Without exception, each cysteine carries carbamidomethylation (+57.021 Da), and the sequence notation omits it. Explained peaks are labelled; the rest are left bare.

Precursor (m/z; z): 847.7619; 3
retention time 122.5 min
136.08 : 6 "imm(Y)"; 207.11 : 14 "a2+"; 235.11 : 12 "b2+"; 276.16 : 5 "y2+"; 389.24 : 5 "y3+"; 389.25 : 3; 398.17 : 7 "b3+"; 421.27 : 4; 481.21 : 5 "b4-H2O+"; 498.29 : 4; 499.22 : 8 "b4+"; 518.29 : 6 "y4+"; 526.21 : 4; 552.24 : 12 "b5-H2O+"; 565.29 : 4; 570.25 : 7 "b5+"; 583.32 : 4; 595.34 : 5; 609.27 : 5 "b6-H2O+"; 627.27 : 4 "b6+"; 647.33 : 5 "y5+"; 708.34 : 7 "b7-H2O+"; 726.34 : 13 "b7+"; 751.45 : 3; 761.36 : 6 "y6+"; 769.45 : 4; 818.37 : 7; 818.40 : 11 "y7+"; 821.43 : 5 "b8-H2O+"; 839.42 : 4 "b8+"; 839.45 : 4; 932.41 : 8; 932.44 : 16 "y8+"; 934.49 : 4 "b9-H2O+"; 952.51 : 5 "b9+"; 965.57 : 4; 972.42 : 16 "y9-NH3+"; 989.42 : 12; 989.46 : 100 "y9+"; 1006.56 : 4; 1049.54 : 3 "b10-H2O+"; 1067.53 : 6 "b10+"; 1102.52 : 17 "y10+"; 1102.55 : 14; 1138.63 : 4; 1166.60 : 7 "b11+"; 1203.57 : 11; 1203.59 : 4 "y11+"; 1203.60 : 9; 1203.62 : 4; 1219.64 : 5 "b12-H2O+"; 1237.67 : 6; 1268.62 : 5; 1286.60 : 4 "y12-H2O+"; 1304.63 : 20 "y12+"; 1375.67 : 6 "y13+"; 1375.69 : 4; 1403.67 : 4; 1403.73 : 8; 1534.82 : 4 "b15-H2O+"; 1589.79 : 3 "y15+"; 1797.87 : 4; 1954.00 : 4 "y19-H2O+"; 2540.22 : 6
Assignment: SFYTAGVLLDVATTLGNGNEELEK
Assignment confidence: almost certain
PTMs: none
Elemental formula: C112H177N27O40
Cleavages seen: 21 of 23
From protein: Vacuolar protein sorting-associated protein VTA1 (D915_008462, A0A4E0RIK4)
Location: 113-136
Species: Fasciola hepatica
Order not fixed by the main ion series: S1-F2, E23-K24

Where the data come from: Source species: Fasciola hepatica. The study characterises the protein cargo of extracellular vesicles released in vitro by adult Fasciola hepatica and isolated by a gravity flow dialysis method, comparing it with vesicles from differential centrifugation, and tests their immunomodulatory effects on murine dendritic cells. The deposited data are a shotgun proteomics identification of the gravity-flow vesicles. Extracellular vesicles from 5 h adult worm excretory-secretory culture, concentrated by gravity flow dialysis (1000 kDa) and 0.2 µm filtered; in-solution trypsin digestion, C18 stage tip, nanoLC-ESI-MS/MS on Orbitrap Fusion, Mascot/Scaffold search. Experimental condition: material: extracellular vesicles from excretory-secretory products; time: adult stage, 5 h culture; extract: gravity flow dialysis isolation. Peptides were generated by digestion with trypsin.